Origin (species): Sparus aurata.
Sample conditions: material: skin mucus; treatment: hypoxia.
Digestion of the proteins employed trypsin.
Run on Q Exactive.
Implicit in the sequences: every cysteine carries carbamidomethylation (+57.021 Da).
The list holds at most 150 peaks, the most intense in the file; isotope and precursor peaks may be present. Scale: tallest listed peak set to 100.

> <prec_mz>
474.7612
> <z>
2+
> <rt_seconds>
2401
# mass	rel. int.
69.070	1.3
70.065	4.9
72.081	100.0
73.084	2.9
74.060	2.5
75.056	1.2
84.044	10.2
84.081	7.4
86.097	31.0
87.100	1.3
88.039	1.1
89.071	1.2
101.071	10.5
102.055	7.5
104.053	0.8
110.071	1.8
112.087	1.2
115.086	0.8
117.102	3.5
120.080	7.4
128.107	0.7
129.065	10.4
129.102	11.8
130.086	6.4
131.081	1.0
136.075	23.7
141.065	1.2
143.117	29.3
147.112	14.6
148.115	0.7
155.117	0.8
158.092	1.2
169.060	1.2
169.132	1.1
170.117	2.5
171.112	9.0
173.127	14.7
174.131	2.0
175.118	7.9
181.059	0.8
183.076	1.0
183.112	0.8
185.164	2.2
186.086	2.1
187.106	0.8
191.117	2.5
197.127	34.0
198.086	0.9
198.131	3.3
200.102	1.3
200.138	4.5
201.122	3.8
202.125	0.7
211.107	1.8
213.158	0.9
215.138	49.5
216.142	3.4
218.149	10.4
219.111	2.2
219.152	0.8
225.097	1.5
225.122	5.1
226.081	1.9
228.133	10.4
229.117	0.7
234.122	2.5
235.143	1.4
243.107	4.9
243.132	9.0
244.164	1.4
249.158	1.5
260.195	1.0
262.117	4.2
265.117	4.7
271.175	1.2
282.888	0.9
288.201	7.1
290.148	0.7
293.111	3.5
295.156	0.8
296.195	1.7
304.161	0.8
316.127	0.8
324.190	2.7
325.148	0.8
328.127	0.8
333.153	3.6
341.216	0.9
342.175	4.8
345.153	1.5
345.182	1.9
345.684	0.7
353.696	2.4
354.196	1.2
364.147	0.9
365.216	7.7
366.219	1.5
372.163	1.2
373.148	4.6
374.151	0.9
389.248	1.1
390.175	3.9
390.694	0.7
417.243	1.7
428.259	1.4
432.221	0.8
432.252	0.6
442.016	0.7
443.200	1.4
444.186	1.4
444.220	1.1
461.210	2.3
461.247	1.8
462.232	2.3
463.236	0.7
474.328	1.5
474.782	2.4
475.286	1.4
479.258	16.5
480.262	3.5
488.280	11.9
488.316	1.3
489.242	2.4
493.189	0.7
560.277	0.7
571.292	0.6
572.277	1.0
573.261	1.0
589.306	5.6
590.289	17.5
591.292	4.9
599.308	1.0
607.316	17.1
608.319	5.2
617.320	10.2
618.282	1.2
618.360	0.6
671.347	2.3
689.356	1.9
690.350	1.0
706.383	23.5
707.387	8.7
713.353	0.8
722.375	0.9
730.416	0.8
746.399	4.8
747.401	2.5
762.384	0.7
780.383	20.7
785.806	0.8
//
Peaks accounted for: 147.11 is y1 +K; 218.15 is y2 +A; 365.22 is y3 +F; 479.26 is y4 +N; 607.32 is y5 +Q; 304.16 is y5++; 706.38 is y6 +V; 353.70 is y6++; 243.13 is b2 +EI; 129.10 is y1-H2O; 130.09 is y1-NH3; 200.14 is y2-H2O; 201.12 is y2-NH3; 461.25 is y4-H2O; 462.23 is y4-NH3; 590.29 is y5-NH3; 689.36 is y6-NH3; 345.18 is y6-NH3++; 225.12 is b2-H2O; 324.19 is b3-H2O; 713.35 is b6-H2O; 102.06 is a1; 215.14 is a2; 185.16 is int. IV-CO; 191.12 is int. FA-CO; 213.16 is int. IV; 219.11 is int. FA; 228.13 is int. VQ; 234.12 is int. NF-CO; 243.11 is int. QN; 262.12 is int. NF; 333.15 is int. NFA; 341.22 is int. IVQ; 342.18 is int. VQN; 390.18 is int. QNF; 461.21 is int. QNFA; 489.24 is int. VQNF; 72.08 is imm. V; 84.04 is imm. E-H2O; 84.08 is imm. K-NH3; 86.10 is imm. L/I; 101.07 is imm. Q; 120.08 is imm. F; 73.08 is imm. V isotope; 87.10 is imm. L/I isotope; 148.12 is y1 isotope; 202.13 is y2-NH3 isotope; 216.14 is a2 isotope; 219.15 is y2 isotope; 345.68 is y6-NH3++ isotope; 354.20 is y6++ isotope; 366.22 is y3 isotope; 463.24 is y4-NH3 isotope; 480.26 is y4 isotope; 591.29 is y5-NH3 isotope; 608.32 is y5 isotope; 707.39 is y6 isotope
Peptide call: EIVQNFAK
Match confidence: secure
Close rivals: none found
Modified residues: none | Elemental formula: C43H69N11O13 | Precursor error: +0.2 ppm | Protein match: Coactosin-like protein (COTL1, A0A671UQZ4) | Neutral mass: 947.508 Da
Another precursor seems to contribute: AVYEAELR, charge 2, m/z 475.75; its peaks: 171.11 is b2; 175.12 is y1; 288.20 is y2; 417.24 is y3; 488.28 is y4; 617.32 is y5; 780.38 is y6